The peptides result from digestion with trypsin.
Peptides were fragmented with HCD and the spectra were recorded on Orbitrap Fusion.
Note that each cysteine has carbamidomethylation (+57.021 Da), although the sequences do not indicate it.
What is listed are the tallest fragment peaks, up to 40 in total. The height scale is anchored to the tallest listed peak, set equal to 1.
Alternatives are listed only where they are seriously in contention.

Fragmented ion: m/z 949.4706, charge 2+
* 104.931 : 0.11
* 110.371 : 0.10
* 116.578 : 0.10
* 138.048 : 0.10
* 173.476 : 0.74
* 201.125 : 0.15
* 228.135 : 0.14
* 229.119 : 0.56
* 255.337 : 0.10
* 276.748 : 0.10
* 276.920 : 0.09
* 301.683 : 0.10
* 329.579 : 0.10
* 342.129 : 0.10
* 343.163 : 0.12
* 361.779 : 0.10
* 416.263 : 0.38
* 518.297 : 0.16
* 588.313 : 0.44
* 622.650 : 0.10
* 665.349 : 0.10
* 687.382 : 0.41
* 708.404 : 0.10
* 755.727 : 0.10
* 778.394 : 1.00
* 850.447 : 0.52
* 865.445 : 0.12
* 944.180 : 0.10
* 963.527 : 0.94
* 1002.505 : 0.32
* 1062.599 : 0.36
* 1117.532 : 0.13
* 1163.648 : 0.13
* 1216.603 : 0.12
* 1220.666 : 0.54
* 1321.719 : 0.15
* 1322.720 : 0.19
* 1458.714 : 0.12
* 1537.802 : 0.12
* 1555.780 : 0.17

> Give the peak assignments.
ion	m/z
b2	228.135
int(DPE)	342.129
b3	343.163
y5	518.297
y12++	665.349
y14++	778.394
y8	865.445
y9	1002.505
y10	1117.532
y11	1216.603
y13	1458.714
y14	1555.780

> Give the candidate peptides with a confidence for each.
1) NLDPELVDHFEAGVSQK: confident
Probable co-eluting peptide: VEMSETGTVLYVGDGIAR/2 at m/z 948.97, with b2 229.119, y4 416.263, y6 588.313, y7 687.382, y8 850.447, y9 963.527, y10 1062.599, y11 1163.648, y12 1220.666, y13 1321.719, y15 1537.802